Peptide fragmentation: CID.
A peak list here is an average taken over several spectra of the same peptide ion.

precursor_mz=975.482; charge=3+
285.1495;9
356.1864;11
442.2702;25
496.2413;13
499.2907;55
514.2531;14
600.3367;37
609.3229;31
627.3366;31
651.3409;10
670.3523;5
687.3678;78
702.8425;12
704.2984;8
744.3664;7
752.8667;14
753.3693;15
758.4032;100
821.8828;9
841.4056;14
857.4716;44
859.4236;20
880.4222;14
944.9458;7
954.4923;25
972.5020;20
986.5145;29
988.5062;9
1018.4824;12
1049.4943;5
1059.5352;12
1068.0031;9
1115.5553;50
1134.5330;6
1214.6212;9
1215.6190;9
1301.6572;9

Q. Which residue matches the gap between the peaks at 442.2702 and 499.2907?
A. The spacing comes out at 57.0205. That corresponds to glycine (G), residue mass 57.0215.

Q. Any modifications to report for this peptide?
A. Yes - oxidation on M9 and oxidation on W14.

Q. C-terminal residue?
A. Residue: arginine (R).

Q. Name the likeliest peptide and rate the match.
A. AAAAAGTIM(ox)TLSSW(ox)ATSSVEEVASTGPGIR, probability 0.99

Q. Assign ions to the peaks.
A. b4+ = 285.1495, b5+ = 356.1864, y4+ = 442.2702, b7-H2O+ = 496.2413, y5+ = 499.2907, b7+ = 514.2531, y6+ = 600.3367, b8-H2O+ = 609.3229, b8+ = 627.3366, y7+ = 687.3678, y8+ = 758.4032, y9+ = 857.4716, y10+ = 986.5145, b11+ = 988.5062, y11+ = 1115.5553, y12+ = 1214.6212, y12+ M+1 = 1215.6190, y13+ = 1301.6572

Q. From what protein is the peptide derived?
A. Glycolate oxidase 1 (GO1, A0A3L6E0R4), residues 96 to 125.

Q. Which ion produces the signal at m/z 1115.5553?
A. m/z 1115.5553, ion y11+, the last 11 residues (EEVASTGPGIR), charge 1+.

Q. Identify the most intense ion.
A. The identity of the m/z 758.4032 peak is y8+: the last 8 residues (ASTGPGIR), charge 1+.

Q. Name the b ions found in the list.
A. b4, b5, b7, b8 and b11.